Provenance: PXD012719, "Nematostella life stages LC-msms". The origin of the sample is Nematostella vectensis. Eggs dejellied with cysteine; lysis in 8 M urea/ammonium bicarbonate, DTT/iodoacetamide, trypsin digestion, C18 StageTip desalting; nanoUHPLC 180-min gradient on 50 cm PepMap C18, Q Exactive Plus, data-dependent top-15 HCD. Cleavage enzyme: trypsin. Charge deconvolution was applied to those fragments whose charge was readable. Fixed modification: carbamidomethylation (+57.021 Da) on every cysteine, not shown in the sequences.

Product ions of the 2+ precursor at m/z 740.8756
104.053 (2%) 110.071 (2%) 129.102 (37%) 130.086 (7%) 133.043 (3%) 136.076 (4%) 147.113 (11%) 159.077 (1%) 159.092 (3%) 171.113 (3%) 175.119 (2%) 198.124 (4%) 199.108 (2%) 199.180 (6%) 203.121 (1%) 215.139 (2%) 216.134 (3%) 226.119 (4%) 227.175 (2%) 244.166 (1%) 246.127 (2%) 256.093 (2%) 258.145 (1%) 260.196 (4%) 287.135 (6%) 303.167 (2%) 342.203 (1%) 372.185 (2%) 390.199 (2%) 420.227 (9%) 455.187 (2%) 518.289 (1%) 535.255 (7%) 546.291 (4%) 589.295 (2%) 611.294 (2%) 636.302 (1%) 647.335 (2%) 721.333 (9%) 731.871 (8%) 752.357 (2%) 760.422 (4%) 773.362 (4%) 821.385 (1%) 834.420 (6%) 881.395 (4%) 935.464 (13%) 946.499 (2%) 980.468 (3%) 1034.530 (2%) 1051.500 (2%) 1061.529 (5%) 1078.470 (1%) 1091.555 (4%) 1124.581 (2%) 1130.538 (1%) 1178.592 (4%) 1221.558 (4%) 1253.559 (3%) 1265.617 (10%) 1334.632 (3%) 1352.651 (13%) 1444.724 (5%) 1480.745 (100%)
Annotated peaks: {"147.113": "y1 +K", "260.196": "y2 +I", "420.227": "y3 +C", "535.255": "y4 +D", "721.333": "y5 +W", "834.420": "y6 +L", "935.464": "y7 +T", "1034.530": "y8 +V", "1091.555": "y9 +G", "1178.592": "y10 +S", "1265.617": "y11 +S", "1352.651": "y12 +S", "216.134": "b2 +KS", "303.167": "b3 +S", "390.199": "b4 +S", "546.291": "b6 +GV", "647.335": "b7 +T", "760.422": "b8 +L", "946.499": "b9 +W", "1061.529": "b10 +D", "1221.558": "b11 +C", "1334.632": "b12 +I", "129.102": "y1-H2O", "130.086": "y1-NH3", "198.124": "b2-H2O", "199.108": "b2-NH3", "372.185": "b4-H2O", "731.871": "p-H2O^2", "1480.745": "p", "215.139": "internal TL", "258.145": "internal GVT", "133.043": "Imm-C(cam)", "159.092": "Imm-W"}
Likeliest peptide: KSSSGVTLWDCIK
Match confidence: 0.99
Modified residues: only the fixed ones
Chemical formula: C64H105N17O21S
Mass error: -1.7 ppm
Cleavages seen: 12 of 12
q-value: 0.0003
Precursor neutral mass: 1479.737 Da